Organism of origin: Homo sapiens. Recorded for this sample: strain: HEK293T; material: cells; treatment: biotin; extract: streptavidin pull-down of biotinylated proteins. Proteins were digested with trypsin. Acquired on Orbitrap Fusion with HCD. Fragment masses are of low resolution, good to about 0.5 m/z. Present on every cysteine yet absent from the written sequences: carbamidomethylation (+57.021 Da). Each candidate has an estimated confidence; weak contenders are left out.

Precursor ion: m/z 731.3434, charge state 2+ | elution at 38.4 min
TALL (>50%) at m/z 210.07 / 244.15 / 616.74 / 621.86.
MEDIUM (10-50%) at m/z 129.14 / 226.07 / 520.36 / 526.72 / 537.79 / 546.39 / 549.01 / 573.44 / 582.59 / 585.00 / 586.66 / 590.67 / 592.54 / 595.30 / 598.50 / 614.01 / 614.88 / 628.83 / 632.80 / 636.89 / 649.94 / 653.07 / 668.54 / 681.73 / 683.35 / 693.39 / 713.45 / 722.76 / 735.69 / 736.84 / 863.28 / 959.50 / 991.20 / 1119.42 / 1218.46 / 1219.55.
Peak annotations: 244.15 y2 +PK; 959.50 y8; 549.01 y9^2 +H; 592.54 y10^2 +S; 863.28 b7; 991.20 b8 +Q; 1119.42 b9 +Q; 1218.46 b10 +V; 129.14 y1-H2O; 226.07 y2-H2O; 722.76 parent-H2O^2; 1219.55 b10 13C
ID: DYSHCSLQQVPK
Confidence in the match: firm
Also possible: none
PTMs: only the fixed ones
Precursor mass error: +0.3 ppm
Bond coverage: 7 of 11
Taxon: Homo sapiens
Specificity: one end was not made by the enzyme